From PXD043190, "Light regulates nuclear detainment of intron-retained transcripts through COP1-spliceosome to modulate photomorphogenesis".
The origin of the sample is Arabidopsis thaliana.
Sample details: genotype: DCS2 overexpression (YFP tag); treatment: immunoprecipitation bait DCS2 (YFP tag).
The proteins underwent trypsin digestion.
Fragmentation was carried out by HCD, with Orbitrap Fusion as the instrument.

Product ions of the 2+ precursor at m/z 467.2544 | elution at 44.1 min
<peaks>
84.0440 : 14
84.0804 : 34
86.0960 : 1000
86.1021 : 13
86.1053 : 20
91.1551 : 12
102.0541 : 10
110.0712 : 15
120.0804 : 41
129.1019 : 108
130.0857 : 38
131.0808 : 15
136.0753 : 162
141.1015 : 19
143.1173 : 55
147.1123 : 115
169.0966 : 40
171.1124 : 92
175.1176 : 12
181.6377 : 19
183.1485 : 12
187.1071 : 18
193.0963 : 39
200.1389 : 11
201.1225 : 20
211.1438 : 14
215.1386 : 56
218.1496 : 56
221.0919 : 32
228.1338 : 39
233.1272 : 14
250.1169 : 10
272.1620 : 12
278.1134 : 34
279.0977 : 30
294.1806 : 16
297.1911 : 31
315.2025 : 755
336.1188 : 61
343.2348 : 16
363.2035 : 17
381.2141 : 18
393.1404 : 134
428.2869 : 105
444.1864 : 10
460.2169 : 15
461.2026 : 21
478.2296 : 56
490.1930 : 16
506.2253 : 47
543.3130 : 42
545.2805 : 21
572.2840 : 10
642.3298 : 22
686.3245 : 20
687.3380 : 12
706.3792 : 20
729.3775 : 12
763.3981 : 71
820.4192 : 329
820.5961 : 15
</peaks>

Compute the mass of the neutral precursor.
With 1.00728 as the proton mass, (m/z − 1.00728) × 2 = 932.494 Da.

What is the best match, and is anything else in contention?
IGGYDIPAK (99%)

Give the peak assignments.
| m/z | ion |
|---|---|
| 147.1123 | y1 +K |
| 218.1496 | y2 +A |
| 315.2025 | y3 +P |
| 428.2869 | y4 +I |
| 543.3130 | y5 +D |
| 272.1620 | y5(2+) |
| 706.3792 | y6 +Y |
| 763.3981 | y7 +G |
| 820.4192 | y8 +G |
| 171.1124 | b2 +IG |
| 228.1338 | b3 +G |
| 506.2253 | b5 +YD |
| 129.1019 | y1-H2O |
| 130.0857 | y1-NH3 |
| 201.1225 | y2-NH3 |
| 297.1911 | y3-H2O |
| 143.1173 | a2 |
| 200.1389 | a3 |
| 478.2296 | a5 |
| 141.1015 | internal-PA-CO |
| 169.0966 | internal-PA |
| 183.1485 | internal-IP-CO |
| 193.0963 | internal-GY-CO |
| 211.1438 | internal-IP |
| 221.0919 | internal-GY |
| 278.1134 | internal-GGY |
| 279.0977 | internal-YD |
| 336.1188 | internal-GYD |
| 393.1404 | internal-GGYD |
| 84.0804 | imm. K-NH3 |
| 86.0960 | imm. L/I |
| 136.0753 | imm. Y |

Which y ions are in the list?
y1, y2, y3, y4, y5, y6, y7 and y8.